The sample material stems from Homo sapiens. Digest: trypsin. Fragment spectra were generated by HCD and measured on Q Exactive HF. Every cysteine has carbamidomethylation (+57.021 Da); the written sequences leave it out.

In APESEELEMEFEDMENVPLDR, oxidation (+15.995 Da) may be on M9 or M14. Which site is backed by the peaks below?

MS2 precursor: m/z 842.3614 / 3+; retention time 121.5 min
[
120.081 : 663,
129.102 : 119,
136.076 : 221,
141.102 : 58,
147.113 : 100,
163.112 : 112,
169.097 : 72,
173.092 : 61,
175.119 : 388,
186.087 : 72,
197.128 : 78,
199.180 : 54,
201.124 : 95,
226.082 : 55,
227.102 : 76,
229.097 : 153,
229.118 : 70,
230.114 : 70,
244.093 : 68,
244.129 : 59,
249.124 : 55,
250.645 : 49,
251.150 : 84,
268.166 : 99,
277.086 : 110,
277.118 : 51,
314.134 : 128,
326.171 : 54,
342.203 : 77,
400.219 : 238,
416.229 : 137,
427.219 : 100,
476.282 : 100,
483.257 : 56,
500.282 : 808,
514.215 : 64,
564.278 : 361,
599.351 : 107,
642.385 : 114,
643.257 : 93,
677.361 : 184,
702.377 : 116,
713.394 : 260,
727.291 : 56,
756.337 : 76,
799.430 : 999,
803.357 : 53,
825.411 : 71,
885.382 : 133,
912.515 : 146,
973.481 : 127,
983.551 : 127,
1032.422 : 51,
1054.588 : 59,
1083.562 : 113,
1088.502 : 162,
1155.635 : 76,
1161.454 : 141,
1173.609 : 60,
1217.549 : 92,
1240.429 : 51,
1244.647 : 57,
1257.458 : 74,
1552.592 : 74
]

The modification is on M9: APESEELEM(ox)EFEDMENVPLDR. Compatible with y8 at 973.481, y9 at 1088.502 and b10 at 1161.454: M9. Not compatible: M14.

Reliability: firm, 99%
What each peak is:
120.081 F immonium
141.102 a2
169.097 b2
175.119 y1
250.645 y4(2+)
314.134 internal PES
326.171 internal PLD
483.257 y4-NH3
500.282 y4
514.215 b5
599.351 y5
643.257 b6
713.394 y6
756.337 b7
825.411 y7-NH3
885.382 b8
973.481 y8
1032.422 b9
1088.502 y9
1161.454 b10
1217.549 y10
1552.592 b13